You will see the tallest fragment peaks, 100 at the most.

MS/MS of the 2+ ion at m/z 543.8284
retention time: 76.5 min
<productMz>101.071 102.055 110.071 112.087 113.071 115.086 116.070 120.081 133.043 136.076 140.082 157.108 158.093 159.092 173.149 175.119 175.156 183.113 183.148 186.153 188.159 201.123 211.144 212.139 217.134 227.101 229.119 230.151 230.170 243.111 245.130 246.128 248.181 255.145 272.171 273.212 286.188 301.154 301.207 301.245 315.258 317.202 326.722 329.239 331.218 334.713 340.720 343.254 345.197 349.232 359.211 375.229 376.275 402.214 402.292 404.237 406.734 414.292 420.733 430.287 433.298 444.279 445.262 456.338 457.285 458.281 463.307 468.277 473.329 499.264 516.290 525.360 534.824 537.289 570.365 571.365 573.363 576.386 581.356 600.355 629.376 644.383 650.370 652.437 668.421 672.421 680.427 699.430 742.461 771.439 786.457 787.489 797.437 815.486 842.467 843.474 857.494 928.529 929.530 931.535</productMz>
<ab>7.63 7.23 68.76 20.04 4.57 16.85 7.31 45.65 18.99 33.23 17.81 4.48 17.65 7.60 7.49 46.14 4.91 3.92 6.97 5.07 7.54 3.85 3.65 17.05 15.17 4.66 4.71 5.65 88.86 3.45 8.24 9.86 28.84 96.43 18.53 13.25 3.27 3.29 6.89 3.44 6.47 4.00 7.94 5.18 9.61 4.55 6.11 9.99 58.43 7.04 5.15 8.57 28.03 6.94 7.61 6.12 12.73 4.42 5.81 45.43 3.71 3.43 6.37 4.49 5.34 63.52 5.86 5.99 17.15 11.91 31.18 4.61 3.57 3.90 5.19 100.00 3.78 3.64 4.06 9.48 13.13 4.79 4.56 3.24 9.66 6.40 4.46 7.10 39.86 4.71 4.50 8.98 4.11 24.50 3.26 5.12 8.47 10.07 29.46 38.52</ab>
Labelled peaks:
571.365 → b3
255.145 → y2-NH3
230.170 → whole tag
458.281 → b2
345.197 → b1
175.119 → y1
120.081 → imm(F)
430.287 → a2
742.461 → y6
516.290 → y4
815.486 → b5
112.087 → imm(R-NH3)
272.171 → y2
158.093 → y1-NH3
217.134 → int PF-CO
629.376 → y5
499.264 → y4-NH3
668.421 → b4
787.489 → a5
245.130 → int PF
183.148 → int IP-CO
402.214 → y3-NH3
157.108 → y1-H2O
317.202 → a1
211.144 → int IP
534.824 → prec-H2O^2+
Top hit: [TMT6plex]-N[Deamidated]IIPFPR (0.99)
PTMs: a TMT 6/10/11-plex tag on the N-terminus and deamidation on N1
Precursor error: -1.3 ppm
Explained intensity: 54%
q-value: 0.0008
Neutral mass: 1085.642 Da

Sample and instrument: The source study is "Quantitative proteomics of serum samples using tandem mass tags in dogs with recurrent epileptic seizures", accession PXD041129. Sample from Canis lupus. Sample conditions: material: serum. The protein sample was treated with trypsin for digestion. Data were collected on Q Exactive.